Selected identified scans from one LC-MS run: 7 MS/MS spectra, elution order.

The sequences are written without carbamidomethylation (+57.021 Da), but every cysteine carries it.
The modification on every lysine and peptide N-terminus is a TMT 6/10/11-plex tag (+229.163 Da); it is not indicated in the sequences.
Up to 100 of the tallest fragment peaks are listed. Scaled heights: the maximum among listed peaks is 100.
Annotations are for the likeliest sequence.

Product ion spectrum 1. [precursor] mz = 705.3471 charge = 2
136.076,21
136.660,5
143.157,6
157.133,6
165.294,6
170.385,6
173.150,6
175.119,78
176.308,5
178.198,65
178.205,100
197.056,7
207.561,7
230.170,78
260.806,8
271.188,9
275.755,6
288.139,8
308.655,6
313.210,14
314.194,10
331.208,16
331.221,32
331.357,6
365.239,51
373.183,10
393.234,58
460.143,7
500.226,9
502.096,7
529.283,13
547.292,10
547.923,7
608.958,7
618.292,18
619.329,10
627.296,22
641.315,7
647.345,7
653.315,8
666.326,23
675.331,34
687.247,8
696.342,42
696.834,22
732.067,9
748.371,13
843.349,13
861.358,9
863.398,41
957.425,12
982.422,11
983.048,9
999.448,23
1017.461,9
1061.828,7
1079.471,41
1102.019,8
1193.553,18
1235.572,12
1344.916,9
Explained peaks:
- 175.12: y1
- 331.22: y2
- 547.29: y4
- 1017.46: y8
- 393.23: b1
- 619.33: b3
- 748.37: b4
- 863.40: b5
- 1079.47: b7
- 1235.57: b8
- 618.29: b8^2
- 313.21: y2-H2O
- 314.19: y2-NH3
- 529.28: y4-H2O
- 999.45: y8-H2O
- 500.23: y8-H2O^2
- 365.24: a1
- 696.34: precursor-H2O^2
- 696.83: precursor-NH3^2
- 373.18: int(TDR)
- 687.25: int(PEEDTD)
- 136.08: Y immonium
- 230.17: tag ion
Match: YPEEDTDRR (high, 95%)
Theoretical neutral mass: 1408.6786 Da | Order not shown by the fragments: P2-E3, T6-D7

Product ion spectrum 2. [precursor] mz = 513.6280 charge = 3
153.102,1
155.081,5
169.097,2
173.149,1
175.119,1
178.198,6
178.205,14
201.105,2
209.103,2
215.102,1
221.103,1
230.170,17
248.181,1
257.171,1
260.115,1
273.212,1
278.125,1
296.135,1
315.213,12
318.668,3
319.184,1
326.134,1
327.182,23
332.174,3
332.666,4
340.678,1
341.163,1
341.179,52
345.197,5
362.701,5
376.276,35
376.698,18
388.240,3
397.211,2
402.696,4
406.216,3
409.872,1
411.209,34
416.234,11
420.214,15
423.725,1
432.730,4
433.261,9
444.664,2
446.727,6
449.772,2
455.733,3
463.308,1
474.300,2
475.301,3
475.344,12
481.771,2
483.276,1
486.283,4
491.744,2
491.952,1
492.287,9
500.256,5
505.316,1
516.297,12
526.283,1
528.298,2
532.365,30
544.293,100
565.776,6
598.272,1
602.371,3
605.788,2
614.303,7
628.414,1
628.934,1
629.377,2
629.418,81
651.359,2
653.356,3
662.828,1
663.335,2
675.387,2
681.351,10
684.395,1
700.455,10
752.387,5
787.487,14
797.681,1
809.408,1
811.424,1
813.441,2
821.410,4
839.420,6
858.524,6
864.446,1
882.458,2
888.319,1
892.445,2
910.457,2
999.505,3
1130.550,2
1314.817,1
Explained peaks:
- 376.28: y1
- 475.34: y2
- 532.37: y3
- 629.42: y4
- 315.21: y4^2
- 700.46: y5
- 787.49: y6
- 858.52: y7
- 345.20: b1
- 416.23: b2
- 544.29: b3
- 681.35: b4
- 341.18: b4^2
- 752.39: b5
- 376.70: b5^2
- 839.42: b6
- 420.21: b6^2
- 910.46: b7
- 455.73: b7^2
- 526.28: b3-H2O
- 663.34: b4-H2O
- 332.17: b4-H2O^2
- 332.67: b4-NH3^2
- 821.41: b6-H2O
- 411.21: b6-H2O^2
- 892.45: b7-H2O
- 446.73: b7-H2O^2
- 388.24: a2
- 516.30: a3
- 653.36: a4
- 811.42: a6
- 882.46: a7
- 155.08: int(PG)
- 169.10: int(AP)
- 209.10: int(HA)
- 278.13: int(HAS-H2O)
- 296.14: int(HAS)
- 230.17: tag ion
Match: DAQHASAPGVK (very high, 99%)
Theoretical neutral mass: 1537.8618 Da | Order not shown by the fragments: none

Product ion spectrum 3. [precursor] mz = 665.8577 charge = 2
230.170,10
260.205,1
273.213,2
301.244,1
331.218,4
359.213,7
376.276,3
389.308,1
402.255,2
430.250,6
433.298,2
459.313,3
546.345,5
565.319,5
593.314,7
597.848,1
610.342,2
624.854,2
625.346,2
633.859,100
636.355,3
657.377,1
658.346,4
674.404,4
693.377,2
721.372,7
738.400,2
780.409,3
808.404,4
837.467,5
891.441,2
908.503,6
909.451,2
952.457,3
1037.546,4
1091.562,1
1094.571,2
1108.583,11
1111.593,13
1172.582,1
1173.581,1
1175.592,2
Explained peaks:
- 376.28: y1
- 610.34: y3
- 738.40: y4
- 359.21: b1
- 430.25: b2
- 593.31: b3
- 721.37: b4
- 808.40: b5
- 459.31: y2-CH4SO
- 546.35: y3-CH4SO
- 674.40: y4-CH4SO
- 837.47: y5-CH4SO
- 908.50: y6-CH4SO
- 891.44: b6-CH4SO
- 331.22: a1
- 402.26: a2
- 565.32: a3
- 693.38: a4
- 780.41: a5
- 633.86: precursor-CH4SO^2
- 230.17: tag ion
Match: EAYQSM[Oxidation]K (very high, 99%)
Theoretical neutral mass: 1329.7004 Da | Order not shown by the fragments: none

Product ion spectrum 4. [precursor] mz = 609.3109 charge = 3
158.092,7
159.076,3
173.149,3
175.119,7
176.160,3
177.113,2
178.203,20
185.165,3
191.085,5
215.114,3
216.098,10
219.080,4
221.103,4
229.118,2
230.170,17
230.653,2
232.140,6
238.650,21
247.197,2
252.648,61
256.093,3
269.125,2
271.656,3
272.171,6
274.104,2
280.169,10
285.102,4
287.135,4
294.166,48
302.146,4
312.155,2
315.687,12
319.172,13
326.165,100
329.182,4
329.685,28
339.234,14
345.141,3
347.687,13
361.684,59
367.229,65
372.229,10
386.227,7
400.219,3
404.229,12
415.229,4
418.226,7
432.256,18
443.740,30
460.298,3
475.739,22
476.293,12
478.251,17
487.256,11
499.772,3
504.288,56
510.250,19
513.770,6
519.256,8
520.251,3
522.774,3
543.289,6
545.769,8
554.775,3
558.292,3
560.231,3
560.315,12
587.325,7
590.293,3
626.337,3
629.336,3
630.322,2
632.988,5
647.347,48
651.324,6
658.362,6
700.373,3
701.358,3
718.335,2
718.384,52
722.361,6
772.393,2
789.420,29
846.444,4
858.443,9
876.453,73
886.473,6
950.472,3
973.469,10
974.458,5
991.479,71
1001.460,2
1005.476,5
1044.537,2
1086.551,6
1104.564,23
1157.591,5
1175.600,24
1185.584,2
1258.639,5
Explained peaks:
- 175.12: y1
- 232.14: y2
- 319.17: y3
- 432.26: y4
- 560.32: y5
- 647.35: y6
- 718.38: y7
- 789.42: y8
- 876.45: y9
- 991.48: y10
- 1104.56: y11
- 1175.60: y12
- 367.23: b1
- 504.29: b2
- 252.65: b2^2
- 651.32: b3
- 326.17: b3^2
- 722.36: b4
- 361.68: b4^2
- 418.23: b5^2
- 950.47: b6
- 475.74: b6^2
- 519.26: b7^2
- 554.78: b8^2
- 590.29: b9^2
- 158.09: y1-NH3
- 215.11: y2-NH3
- 302.15: y3-NH3
- 415.23: y4-NH3
- 543.29: y5-NH3
- 271.66: y5-H2O^2
- 629.34: y6-H2O
- 630.32: y6-NH3
- 700.37: y7-H2O
- 701.36: y7-NH3
- 772.39: y8-NH3
- 858.44: y9-H2O
- 973.47: y10-H2O
- 974.46: y10-NH3
- 1086.55: y11-H2O
- 1157.59: y12-H2O
- 1258.64: y13-CH4SO
- 587.33: b3-CH4SO
- 658.36: b4-CH4SO
- 886.47: b6-CH4SO
- 510.25: b7-H2O^2
- 1044.54: b8-CH4SO
- 545.77: b8-H2O^2
- 339.23: a1
- 476.29: a2
- 159.08: int(SA)
- 191.09: int(M[Oxidation]A-CO)
- 216.10: int(SQ)
- 219.08: int(M[Oxidation]A)
- 229.12: int(LD)
- 256.09: int(DSA-H2O)
- 269.13: int(ASQ-H2O)
- 274.10: int(DSA)
- 285.10: int(HM[Oxidation])
- 287.14: int(ASQ)
- 329.18: int(SQL)
- 345.14: int(DSAA)
- 400.22: int(ASQL)
- 230.17: tag ion
Match: HHM[Oxidation]ALDSAASQLSGR (very high, 99%)
Theoretical neutral mass: 1824.9104 Da | Order not shown by the fragments: none

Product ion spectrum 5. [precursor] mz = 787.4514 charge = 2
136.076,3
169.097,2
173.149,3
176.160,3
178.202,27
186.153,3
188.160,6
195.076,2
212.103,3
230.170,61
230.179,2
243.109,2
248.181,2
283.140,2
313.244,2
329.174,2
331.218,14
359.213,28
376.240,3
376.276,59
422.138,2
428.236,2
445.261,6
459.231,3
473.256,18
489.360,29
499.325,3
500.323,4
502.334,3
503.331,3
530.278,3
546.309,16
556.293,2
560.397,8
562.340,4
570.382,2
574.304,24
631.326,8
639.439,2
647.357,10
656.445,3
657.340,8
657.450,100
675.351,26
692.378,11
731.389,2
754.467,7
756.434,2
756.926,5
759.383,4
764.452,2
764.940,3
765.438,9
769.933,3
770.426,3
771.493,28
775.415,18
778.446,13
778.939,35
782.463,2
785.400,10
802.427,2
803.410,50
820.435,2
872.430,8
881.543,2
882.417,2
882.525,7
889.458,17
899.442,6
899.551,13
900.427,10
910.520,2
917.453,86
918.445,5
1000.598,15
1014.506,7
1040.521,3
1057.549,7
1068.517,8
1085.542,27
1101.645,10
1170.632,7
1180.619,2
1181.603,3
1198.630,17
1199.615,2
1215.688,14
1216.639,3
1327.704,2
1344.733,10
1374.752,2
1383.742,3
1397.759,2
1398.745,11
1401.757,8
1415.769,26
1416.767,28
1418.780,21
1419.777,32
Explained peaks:
- 376.28: y1
- 489.36: y2
- 560.40: y3
- 657.45: y4
- 771.49: y5
- 899.55: y6
- 1000.60: y7
- 1101.65: y8
- 1215.69: y9
- 359.21: b1
- 473.26: b2
- 574.30: b3
- 675.35: b4
- 803.41: b5
- 917.45: b6
- 1014.51: b7
- 1085.54: b8
- 1198.63: b9
- 639.44: y4-H2O
- 754.47: y5-NH3
- 882.53: y6-NH3
- 556.29: b3-H2O
- 657.34: b4-H2O
- 785.40: b5-H2O
- 899.44: b6-H2O
- 900.43: b6-NH3
- 1068.52: b8-NH3
- 1180.62: b9-H2O
- 1181.60: b9-NH3
- 331.22: a1
- 445.26: a2
- 546.31: a3
- 647.36: a4
- 775.42: a5
- 889.46: a6
- 1057.55: a8
- 1170.63: a9
- 778.45: precursor-H2O^2
- 778.94: precursor-NH3^2
- 169.10: int(PA)
- 212.10: int(NP)
- 243.11: int(QN)
- 283.14: int(NPA)
- 230.17: tag ion
Match: ENTTQNPALK (very high, 99%)
Theoretical neutral mass: 1572.8877 Da | Order not shown by the fragments: none

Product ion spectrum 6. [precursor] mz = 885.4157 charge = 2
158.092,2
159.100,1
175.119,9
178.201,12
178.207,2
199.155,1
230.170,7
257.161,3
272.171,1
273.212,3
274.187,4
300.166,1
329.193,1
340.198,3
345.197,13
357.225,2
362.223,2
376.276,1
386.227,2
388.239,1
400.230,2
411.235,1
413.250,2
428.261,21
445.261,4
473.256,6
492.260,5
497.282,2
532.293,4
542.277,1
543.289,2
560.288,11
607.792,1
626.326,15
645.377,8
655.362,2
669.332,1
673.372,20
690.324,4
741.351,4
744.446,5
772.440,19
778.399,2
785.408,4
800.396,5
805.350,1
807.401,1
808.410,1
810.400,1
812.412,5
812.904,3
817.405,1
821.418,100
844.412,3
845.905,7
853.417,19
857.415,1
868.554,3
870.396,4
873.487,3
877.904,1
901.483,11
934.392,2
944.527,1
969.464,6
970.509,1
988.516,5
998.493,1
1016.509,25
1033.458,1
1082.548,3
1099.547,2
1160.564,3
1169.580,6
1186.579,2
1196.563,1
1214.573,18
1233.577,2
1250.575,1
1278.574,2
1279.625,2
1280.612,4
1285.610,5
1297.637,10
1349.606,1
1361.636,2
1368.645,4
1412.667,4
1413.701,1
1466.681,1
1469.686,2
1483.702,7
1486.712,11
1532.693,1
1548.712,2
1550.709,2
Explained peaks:
- 175.12: y1
- 274.19: y2
- 492.26: y4
- 345.20: b1
- 473.26: b2
- 560.29: b3
- 673.37: b4
- 772.44: b5
- 901.48: b6
- 1016.51: b7
- 1278.57: b9
- 1349.61: b10
- 158.09: y1-NH3
- 257.16: y2-NH3
- 357.23: y3-CH4SO
- 428.26: y4-CH4SO
- 543.29: y5-CH4SO
- 690.32: y6-CH4SO
- 805.35: y7-CH4SO
- 934.39: y8-CH4SO
- 1033.46: y9-CH4SO
- 1233.58: y11-CH4SO
- 1361.64: y12-CH4SO
- 542.28: b3-H2O
- 655.36: b4-H2O
- 998.49: b7-H2O
- 1099.55: b8-CH4SO
- 1214.57: b9-CH4SO
- 1285.61: b10-CH4SO
- 445.26: a2
- 532.29: a3
- 645.38: a4
- 744.45: a5
- 873.49: a6
- 988.52: a7
- 1250.58: a9
- 853.42: precursor-CH4SO^2
- 230.17: tag ion
Match: DQSLVEDM[Oxidation]DAM[Oxidation]VR (very high, 99%)
Theoretical neutral mass: 1768.8174 Da | Order not shown by the fragments: M8-D9

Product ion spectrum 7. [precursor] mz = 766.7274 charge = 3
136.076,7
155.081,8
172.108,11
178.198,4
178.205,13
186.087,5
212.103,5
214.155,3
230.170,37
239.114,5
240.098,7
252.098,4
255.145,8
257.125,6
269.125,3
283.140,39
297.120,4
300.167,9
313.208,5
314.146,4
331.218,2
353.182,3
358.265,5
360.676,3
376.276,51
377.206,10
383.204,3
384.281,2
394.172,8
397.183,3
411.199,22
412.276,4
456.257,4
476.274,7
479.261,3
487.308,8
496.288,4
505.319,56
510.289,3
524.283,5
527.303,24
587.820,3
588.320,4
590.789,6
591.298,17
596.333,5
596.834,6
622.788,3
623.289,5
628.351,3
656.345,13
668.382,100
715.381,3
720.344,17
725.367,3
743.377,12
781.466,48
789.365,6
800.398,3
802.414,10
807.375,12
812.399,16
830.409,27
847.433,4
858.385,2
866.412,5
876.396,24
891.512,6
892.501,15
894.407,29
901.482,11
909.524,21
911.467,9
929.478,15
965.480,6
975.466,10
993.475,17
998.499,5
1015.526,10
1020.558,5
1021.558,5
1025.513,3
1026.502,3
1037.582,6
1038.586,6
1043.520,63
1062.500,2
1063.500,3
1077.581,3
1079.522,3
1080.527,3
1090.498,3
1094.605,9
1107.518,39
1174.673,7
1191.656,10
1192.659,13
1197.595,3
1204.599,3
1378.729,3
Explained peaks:
- 376.28: y1
- 505.32: y2
- 668.38: y3
- 781.47: y4
- 909.52: y5
- 1037.58: y6
- 1094.61: y7
- 1191.66: y8
- 596.33: y8^2
- 377.21: b1
- 476.27: b2
- 591.30: b3
- 720.34: b4
- 807.38: b5
- 894.41: b6
- 993.48: b7
- 1107.52: b8
- 358.27: y1-H2O
- 487.31: y2-H2O
- 891.51: y5-H2O
- 892.50: y5-NH3
- 1020.56: y6-NH3
- 510.29: y6-H2O^2
- 1077.58: y7-NH3
- 587.82: y8-NH3^2
- 412.28: b2-CH4SO
- 527.30: b3-CH4SO
- 656.35: b4-CH4SO
- 743.38: b5-CH4SO
- 789.37: b5-H2O
- 830.41: b6-CH4SO
- 876.40: b6-H2O
- 929.48: b7-CH4SO
- 975.47: b7-H2O
- 1043.52: b8-CH4SO
- 1090.50: b8-NH3
- 1197.60: b10-CH4SO
- 866.41: a6
- 965.48: a7
- 1079.52: a8
- 155.08: int(PG)
- 186.09: int(GQ)
- 212.10: int(NP)
- 257.13: int(QQ)
- 269.13: int(NPG)
- 283.14: int(PGQ)
- 314.15: int(GQQ)
- 397.18: int(NPGQ)
- 411.20: int(PGQQ)
- 524.28: int(PGQQL)
- 136.08: Y immonium
- 230.17: tag ion
- 588.32: y8-NH3^2 M+1
- 596.83: y8^2 M+1
- 1021.56: y6-NH3 M+1
- 1038.59: y6 M+1
- 1080.53: a8 M+1
- 1192.66: y8 M+1
Match: M[Oxidation]VDESSVNPGQQLYEK (very high, 99%)
Theoretical neutral mass: 2297.1615 Da | Order not shown by the fragments: none

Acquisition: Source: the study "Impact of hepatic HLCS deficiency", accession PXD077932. The biological material was derived from Mus musculus. Digestion was done with trypsin. Setup: Orbitrap Fusion Lumos, HCD.